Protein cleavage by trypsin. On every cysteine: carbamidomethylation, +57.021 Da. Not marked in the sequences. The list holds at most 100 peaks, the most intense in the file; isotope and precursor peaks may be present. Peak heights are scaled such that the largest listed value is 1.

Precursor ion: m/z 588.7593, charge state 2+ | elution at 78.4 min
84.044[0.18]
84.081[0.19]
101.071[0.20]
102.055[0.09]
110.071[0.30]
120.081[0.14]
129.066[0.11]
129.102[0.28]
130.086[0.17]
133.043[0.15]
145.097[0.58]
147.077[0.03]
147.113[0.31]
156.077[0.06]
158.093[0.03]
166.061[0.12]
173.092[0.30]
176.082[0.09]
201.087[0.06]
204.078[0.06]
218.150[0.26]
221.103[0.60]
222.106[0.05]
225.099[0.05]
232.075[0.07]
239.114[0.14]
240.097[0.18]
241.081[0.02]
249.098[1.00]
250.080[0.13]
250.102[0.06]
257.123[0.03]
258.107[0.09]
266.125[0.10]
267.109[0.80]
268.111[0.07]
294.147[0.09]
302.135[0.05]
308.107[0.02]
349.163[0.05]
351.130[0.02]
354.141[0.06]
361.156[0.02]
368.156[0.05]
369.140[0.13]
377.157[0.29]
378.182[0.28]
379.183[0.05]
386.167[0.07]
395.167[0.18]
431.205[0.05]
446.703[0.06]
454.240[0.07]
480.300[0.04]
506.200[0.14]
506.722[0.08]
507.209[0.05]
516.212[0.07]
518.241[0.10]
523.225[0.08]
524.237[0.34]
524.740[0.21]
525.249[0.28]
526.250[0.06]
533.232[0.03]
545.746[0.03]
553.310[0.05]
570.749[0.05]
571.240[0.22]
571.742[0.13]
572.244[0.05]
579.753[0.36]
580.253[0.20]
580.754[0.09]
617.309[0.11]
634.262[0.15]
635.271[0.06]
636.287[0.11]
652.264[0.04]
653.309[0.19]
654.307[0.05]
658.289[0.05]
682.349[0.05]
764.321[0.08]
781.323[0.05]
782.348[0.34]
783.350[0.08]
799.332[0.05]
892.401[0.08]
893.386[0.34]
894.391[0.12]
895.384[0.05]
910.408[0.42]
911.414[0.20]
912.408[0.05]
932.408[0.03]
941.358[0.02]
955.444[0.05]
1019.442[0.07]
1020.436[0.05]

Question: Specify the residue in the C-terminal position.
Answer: Lysine, written K.

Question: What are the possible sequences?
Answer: EHQEQFCAK [secure, 99%]

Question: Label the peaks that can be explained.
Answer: 84.044 imm(E-H2O), 84.081 imm(K-NH3), 101.071 imm(Q), 102.055 a1, 110.071 imm(H), 120.081 imm(F), 129.102 y1-H2O, 130.086 y1-NH3, 133.043 imm(C(cam)), 147.113 y1, 204.078 internal-CA-CO, 218.150 y2, 232.075 internal-CA, 239.114 a2, 240.097 internal-QE-H2O, 249.098 b2-H2O, 250.102 b2-H2O 13C, 258.107 internal-QE, 266.125 internal-HQ, 267.109 b2, 268.111 b2 13C, 308.107 internal-FC, 361.156 y3-NH3, 368.156 internal-QEQ-H2O, 377.157 b3-H2O, 378.182 y3, 379.183 y3 13C, 386.167 internal-QEQ, 395.167 b3, 446.703 y7-H2O^2, 506.200 b4-H2O, 523.225 internal-HQEQ, 524.237 y8^2, 524.740 y8^2 13C, 525.249 y4, 526.250 y4 13C, 533.232 internal-QEQF, 579.753 parent-H2O^2, 580.253 parent-H2O^2 13C, 580.754 parent-H2O^2 13C2, 634.262 b5-H2O, 652.264 b5, 653.309 y5, 654.307 y5 13C, 781.323 b6-H2O, 782.348 y6, 783.350 y6 13C, 799.332 b6, 892.401 y7-H2O, 893.386 y7-NH3, 894.391 y7-NH3 13C, 910.408 y7, 911.414 y7 13C, 941.358 b7-H2O